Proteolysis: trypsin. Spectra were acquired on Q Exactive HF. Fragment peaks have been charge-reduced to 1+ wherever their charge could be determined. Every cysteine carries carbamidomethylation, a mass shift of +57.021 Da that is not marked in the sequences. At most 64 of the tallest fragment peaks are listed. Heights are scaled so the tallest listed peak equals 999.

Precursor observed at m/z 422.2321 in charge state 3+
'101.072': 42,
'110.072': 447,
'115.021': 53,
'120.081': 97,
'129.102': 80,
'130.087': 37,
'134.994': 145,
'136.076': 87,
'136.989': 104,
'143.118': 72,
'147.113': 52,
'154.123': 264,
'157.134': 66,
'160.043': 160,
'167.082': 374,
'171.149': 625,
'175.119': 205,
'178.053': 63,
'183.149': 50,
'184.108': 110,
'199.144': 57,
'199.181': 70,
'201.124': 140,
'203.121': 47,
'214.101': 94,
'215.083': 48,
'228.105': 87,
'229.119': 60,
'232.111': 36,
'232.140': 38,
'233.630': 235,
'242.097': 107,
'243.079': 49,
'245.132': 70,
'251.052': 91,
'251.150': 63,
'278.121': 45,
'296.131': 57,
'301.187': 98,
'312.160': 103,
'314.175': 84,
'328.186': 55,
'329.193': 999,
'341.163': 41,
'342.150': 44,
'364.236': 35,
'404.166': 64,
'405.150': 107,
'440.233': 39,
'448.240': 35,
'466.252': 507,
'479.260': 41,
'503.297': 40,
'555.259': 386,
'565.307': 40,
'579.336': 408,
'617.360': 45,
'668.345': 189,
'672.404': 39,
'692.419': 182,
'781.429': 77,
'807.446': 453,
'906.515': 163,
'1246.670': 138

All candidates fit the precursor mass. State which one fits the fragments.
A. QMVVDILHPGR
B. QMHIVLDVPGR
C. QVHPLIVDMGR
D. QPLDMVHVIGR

Answer: A
Matches among the b and y ions: 10 for A, 4 for B, 2 for C and 2 for D.

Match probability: 99%
Peak annotations:
329.193,y3
171.149,int(VV-CO)
466.252,y4
807.446,y7
110.072,imm(H)
579.336,y5
555.259,b5-H2O
233.630,y4^2+
175.119,y1
668.345,b6-H2O
692.419,y6
906.515,y8
201.124,int(DI-CO)
242.097,b2-H2O
781.429,b7-H2O
251.150,int(LH)
229.119,int(DI)
199.144,int(VV)
328.186,int(VDI)
243.079,b2-NH3
342.150,b3-NH3
101.072,a1
341.163,b3-H2O
479.260,int(DILH)
503.297,y9^2+
440.233,b4-H2O
232.140,y2
232.111,a2
448.240,y4-H2O
364.236,int(ILH)